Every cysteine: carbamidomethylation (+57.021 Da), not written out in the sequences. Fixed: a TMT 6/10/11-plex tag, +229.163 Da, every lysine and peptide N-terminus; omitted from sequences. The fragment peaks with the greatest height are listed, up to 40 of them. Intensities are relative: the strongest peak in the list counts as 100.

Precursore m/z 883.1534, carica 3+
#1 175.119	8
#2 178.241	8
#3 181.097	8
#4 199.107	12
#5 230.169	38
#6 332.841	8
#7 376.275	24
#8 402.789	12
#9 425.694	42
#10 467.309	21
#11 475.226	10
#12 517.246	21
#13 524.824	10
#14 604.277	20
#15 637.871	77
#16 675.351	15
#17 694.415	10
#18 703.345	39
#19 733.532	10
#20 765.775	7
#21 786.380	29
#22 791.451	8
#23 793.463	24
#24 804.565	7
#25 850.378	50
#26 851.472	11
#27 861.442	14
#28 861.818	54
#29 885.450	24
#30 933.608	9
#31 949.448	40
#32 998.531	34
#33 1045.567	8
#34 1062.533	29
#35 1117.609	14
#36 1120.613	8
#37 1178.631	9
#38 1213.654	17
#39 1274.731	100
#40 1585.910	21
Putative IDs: {"DGDSVM[Oxidation]VLPTIPEDEAKK": "99%"}
Mods: oxidation on M6
Backbone bonds with an ion: 13 of 17
Source protein: Peroxiredoxin-6 (PRDX6, A0ABI7WE97)
Position in protein: 205-222
Taxon: Felis catus
Explained peaks:
#1 175.119	8 [unassigned]
#2 178.241	8 [unassigned]
#3 181.097	8 [internal PT-H2O]
#4 199.107	12 [internal PT]
#5 230.169	38 [intact tag]
#6 332.841	8 [unassigned]
#7 376.275	24 [y1]
#8 402.789	12 [y3²⁺]
#9 425.694	42 [unassigned]
#10 467.309	21 [y4²⁺]
#11 475.226	10 [unassigned]
#12 517.246	21 [b3]
#13 524.824	10 [y5²⁺]
#14 604.277	20 [b4]
#15 637.871	77 [y7²⁺]
#16 675.351	15 [a5]
#17 694.415	10 [y8²⁺]
#18 703.345	39 [b5]
#19 733.532	10 [y2]
#20 765.775	7 [unassigned]
#21 786.380	29 [b6-CH4SO]
#22 791.451	8 [unassigned]
#23 793.463	24 [y10²⁺]
#24 804.565	7 [y3]
#25 850.378	50 [b6]
#26 851.472	11 [unassigned]
#27 861.442	14 [unassigned]
#28 861.818	54 [prec-CH4SO³⁺]
#29 885.450	24 [b7-CH4SO]
#30 933.608	9 [y4]
#31 949.448	40 [b7]
#32 998.531	34 [b8-CH4SO]
#33 1045.567	8 [unassigned]
#34 1062.533	29 [b8]
#35 1117.609	14 [unassigned]
#36 1120.613	8 [unassigned]
#37 1178.631	9 [unassigned]
#38 1213.654	17 [unassigned]
#39 1274.731	100 [y7]
#40 1585.910	21 [y10]

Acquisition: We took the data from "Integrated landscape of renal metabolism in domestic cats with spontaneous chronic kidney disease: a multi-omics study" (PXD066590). Organism of origin: Felis catus. Sample conditions: material: kidney cortex. The digestion used trypsin. The peptides were measured on Orbitrap Fusion Lumos.